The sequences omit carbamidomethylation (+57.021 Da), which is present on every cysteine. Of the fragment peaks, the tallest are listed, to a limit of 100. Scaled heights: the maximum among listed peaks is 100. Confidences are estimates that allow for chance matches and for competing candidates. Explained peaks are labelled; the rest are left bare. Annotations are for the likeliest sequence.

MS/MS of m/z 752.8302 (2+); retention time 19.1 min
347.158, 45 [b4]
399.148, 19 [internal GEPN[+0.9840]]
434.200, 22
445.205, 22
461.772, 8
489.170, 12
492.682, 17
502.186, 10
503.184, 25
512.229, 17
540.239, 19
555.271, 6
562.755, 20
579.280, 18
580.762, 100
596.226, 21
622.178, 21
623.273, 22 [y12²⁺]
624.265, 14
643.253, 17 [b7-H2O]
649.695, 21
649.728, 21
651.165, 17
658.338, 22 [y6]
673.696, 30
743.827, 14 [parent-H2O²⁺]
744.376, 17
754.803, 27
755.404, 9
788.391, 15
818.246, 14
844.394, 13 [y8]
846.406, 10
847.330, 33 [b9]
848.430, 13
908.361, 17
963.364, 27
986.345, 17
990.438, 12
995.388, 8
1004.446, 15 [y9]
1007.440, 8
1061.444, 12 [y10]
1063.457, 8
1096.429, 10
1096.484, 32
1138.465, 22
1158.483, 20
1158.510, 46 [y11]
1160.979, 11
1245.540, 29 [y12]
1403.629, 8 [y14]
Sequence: TSASPGCGEPN[+0.9840]GELK (high, 90%)
Modified residues: deamidation on N11
Formula: C60H97N17O26S
Precursor mass error: -3.5 ppm
Bonds covered: 7 of 14
Protein match: Peptidoglycan-associated outer membrane lipoprotein (CCNA_00784, A0A0H3C7T2)
Taxon: Caulobacter vibrioides

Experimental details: The sample analysed here came from Caulobacter vibrioides NA1000. Conditions of this sample: strain: NA1000; material: whole cells. Cleavage enzyme: trypsin. Spectra were acquired on timsTOF Pro.